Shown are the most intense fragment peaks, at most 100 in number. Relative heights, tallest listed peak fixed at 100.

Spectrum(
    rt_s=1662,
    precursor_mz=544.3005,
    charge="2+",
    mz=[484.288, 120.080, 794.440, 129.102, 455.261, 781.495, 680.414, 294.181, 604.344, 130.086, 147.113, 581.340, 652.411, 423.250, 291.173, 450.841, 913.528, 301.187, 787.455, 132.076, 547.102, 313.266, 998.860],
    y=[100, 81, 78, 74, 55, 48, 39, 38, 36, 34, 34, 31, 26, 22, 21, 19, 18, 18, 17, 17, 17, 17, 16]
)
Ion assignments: no ion series assigned
Best hit: no peptide assigned
Precursor neutral mass: 1086.586 Da

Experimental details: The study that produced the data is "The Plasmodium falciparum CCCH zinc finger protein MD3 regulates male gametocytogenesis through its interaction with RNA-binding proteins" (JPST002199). The study asks how the CCCH zinc finger protein MD3 controls male gametocyte development in Plasmodium falciparum. Proximity labelling (BioID) of MD3 in gametocytes, followed by mass spectrometry of the biotinylated proteins, was used to map its interaction network. Experimental condition: organism: Plasmodium falciparum. The digest was prepared with trypsin. The method of fragmentation was HCD.